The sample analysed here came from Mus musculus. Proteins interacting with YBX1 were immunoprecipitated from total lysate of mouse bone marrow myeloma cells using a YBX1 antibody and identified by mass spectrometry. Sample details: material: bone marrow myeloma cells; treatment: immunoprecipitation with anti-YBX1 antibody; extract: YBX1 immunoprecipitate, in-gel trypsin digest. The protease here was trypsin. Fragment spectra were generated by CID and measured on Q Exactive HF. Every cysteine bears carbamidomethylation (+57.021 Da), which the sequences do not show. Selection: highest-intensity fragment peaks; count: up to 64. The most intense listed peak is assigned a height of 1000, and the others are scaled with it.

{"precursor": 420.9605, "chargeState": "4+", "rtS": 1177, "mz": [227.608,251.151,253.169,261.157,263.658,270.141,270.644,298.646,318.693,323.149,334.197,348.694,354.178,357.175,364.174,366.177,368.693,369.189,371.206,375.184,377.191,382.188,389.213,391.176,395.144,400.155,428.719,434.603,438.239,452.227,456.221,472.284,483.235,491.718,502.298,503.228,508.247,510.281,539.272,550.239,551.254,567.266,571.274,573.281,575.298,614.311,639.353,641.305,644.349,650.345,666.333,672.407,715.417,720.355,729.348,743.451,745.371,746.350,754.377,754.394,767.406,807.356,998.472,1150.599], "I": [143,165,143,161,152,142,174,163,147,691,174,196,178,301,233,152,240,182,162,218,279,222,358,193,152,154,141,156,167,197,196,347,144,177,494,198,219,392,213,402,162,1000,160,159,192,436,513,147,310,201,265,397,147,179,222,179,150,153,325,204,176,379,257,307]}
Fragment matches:
261.157 → y3
323.149 → b3
366.177 → DHL internal
368.693 → y7-H2O^2
369.189 → y7-NH3^2
382.188 → HPF internal
389.213 → y4
502.298 → y5
508.247 → y9^2
539.272 → a5
550.239 → b5-NH3
567.266 → b5
639.353 → y6
666.333 → b6
754.377 → y7
998.472 → y9-NH3
First choice: GQHPFVNFDHLQGGK 0.99
Modifications: none | Backbone bonds with an ion: 8 of 14 | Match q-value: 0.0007 | Protein: RNA-binding protein 12B-B (Rbm12b2, Q66JV4) | Location: 714-728 | Organism: Mus musculus | Neutral mass: 1679.813 Da | Order not fixed by the main ion series: G1-H3, P4-F5, N7-F8, G13-K15